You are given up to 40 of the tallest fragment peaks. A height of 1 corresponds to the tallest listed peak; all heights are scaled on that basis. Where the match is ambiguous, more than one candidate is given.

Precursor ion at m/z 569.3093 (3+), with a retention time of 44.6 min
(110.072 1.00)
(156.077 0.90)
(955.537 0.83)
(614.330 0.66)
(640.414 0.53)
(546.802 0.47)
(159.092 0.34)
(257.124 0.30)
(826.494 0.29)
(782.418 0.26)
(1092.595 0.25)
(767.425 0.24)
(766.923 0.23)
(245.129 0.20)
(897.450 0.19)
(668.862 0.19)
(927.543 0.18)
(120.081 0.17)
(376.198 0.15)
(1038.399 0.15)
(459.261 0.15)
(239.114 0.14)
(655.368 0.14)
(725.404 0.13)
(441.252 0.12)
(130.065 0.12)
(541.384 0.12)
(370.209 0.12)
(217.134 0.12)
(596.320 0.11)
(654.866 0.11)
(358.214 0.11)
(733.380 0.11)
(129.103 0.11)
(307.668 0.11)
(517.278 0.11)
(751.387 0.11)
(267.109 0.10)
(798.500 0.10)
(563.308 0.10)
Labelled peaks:
y1 +H	156.077
y2 +T	257.124
y3 +L	370.209
y4 +F	517.278
y5 +P	614.330
y5++	307.668
y6 +H	751.387
y6++	376.198
b6	640.414
b7 +W	826.494
b8 +E	955.537
b9 +H	1092.595
b9++	546.802
b11++ +PF	668.862
b12++ +L	725.404
y2-H2O	239.114
y5-H2O	596.320
y6-H2O	733.380
b2-NH3++	120.081
b13-H2O++	766.923
a7	798.500
a8	927.543
p-H2O+++	563.308
internal PF-CO	217.134
internal PF	245.129
internal EH	267.109
internal PFL	358.214
internal PFLT	459.261
imm(H)	110.072
imm(W)	159.092
b13-H2O++ isotope	767.425
Ranking:
#1 RVLSLAWEHPFLTH (0.99)
Modified residues: none | Calculated mass: 1704.9100 Da | Stretches of unproven order: R1-A6

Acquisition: The sample was sourced from Homo sapiens. Fragmentation mode: HCD.